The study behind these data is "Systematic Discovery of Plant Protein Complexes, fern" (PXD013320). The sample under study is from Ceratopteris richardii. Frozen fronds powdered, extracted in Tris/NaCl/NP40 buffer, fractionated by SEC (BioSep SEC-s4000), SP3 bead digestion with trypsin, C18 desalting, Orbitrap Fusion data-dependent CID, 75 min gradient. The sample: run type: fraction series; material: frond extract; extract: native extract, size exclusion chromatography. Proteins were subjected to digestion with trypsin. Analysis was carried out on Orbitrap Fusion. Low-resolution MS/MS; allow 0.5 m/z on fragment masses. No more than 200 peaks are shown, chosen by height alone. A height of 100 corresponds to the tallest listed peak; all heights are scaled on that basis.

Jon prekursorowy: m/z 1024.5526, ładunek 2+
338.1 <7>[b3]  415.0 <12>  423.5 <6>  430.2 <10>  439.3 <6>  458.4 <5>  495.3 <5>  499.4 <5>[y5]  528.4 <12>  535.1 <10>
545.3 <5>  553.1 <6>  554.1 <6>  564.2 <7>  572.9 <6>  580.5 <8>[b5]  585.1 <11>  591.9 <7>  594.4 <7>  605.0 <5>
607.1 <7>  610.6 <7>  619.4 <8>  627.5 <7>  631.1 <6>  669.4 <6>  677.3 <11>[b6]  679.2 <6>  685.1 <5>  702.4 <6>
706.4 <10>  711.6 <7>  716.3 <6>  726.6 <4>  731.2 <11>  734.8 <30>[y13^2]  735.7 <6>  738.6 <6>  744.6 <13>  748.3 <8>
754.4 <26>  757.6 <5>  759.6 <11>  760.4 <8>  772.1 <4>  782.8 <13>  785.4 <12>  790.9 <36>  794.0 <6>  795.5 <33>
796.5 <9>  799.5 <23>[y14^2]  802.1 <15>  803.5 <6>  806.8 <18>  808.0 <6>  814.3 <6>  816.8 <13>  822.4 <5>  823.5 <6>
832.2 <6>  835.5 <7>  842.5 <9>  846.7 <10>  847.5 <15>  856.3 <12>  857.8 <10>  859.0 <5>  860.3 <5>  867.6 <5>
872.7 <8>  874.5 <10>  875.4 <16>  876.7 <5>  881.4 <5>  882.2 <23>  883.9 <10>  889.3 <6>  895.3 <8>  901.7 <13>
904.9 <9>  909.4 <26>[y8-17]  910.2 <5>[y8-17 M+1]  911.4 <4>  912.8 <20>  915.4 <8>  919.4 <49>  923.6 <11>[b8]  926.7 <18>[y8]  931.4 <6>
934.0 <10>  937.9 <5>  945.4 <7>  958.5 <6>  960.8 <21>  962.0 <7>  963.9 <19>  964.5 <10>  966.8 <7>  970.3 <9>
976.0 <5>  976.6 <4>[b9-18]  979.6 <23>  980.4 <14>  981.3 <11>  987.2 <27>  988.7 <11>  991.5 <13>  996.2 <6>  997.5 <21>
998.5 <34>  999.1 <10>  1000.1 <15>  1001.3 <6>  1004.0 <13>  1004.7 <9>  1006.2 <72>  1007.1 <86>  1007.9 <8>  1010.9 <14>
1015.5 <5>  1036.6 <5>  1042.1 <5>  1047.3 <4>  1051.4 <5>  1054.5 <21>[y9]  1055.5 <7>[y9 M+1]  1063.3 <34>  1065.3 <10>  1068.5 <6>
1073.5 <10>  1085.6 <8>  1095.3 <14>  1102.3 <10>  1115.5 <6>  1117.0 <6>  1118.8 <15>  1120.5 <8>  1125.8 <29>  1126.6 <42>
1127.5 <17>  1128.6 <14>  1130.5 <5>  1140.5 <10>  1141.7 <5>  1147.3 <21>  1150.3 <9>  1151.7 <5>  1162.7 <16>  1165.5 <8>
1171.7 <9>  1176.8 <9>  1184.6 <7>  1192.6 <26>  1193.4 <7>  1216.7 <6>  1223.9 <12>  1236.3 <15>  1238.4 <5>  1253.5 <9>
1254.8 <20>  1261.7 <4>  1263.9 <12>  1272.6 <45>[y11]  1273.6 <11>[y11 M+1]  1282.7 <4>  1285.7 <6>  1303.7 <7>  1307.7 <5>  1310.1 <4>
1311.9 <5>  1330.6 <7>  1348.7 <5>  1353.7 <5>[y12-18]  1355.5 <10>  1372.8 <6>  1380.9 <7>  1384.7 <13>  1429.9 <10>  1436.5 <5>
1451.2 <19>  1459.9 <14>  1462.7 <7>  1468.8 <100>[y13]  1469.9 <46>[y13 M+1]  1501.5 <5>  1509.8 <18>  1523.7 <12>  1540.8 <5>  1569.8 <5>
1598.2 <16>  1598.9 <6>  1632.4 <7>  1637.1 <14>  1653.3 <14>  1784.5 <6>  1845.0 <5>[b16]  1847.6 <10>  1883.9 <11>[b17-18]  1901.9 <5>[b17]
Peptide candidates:
  (pyro)-QILIEPVFAQWIQSAHGK (high, 99%)
Mods: cyclisation to pyroglutamate on the N-terminus
Calculated mass: 2047.0891 Da
Precursor error: +0.8 ppm
Cleavages seen: 11 of 17
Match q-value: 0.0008
Order not fixed by the main ion series: Q1-L3, W11-Q13, S14-H16